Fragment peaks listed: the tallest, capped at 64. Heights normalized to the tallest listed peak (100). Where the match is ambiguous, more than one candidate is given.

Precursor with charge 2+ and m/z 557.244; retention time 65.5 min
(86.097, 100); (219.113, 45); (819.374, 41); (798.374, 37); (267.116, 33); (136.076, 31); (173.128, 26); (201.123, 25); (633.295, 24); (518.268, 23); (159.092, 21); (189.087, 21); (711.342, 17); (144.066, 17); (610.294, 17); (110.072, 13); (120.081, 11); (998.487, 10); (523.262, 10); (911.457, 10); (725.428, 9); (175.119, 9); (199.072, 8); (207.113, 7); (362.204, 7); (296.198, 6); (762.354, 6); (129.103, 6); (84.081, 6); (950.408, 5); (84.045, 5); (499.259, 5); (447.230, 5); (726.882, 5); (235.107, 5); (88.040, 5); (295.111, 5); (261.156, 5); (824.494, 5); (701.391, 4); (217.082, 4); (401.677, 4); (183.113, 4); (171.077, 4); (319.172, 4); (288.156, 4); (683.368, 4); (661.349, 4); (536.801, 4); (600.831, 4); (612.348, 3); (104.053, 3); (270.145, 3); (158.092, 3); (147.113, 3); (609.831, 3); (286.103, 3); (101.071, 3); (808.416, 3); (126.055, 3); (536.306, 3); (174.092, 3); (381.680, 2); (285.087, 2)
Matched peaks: 819.374 -> y7, 267.116 -> a2, 136.076 -> immonium Y, 633.295 -> y6, 518.268 -> y5, 159.092 -> immonium W, 175.119 -> y1, 950.408 -> y8, 84.045 -> immonium Q-NH3, 447.230 -> y4, 88.040 -> immonium D, 295.111 -> b2, 401.677 -> y7-NH3++, 319.172 -> y3, 104.053 -> immonium M, 158.092 -> y1-NH3, 101.071 -> immonium Q
Possible identities:
- YMWDAQSGR (confidence 99%)
Modifications: none; Calculated monoisotopic mass: 1112.4709 Da; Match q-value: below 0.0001; From protein: mRNA turnover protein 4 homolog (Mrto4, Q9D0I8); Species: Mus musculus; Observed mass: 1112.473 Da; Order taken from the database: S7-G8
Likely interfering peptide: ISISTSGGSFR/2 at m/z 556.29, with 201.123 -> b2, 523.262 -> y5, 610.294 -> y6, 711.342 -> y7, 798.374 -> y8, 911.457 -> y9, 998.487 -> y10

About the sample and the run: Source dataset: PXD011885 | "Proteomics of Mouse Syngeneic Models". Sample organism: Mus musculus. Conditions of this sample: strain: LLCsr; tumor type: lung cancer; extract: membrane-enriched fraction. Cleavage enzyme: trypsin. The spectra come from Q Exactive, and fragmentation was by HCD.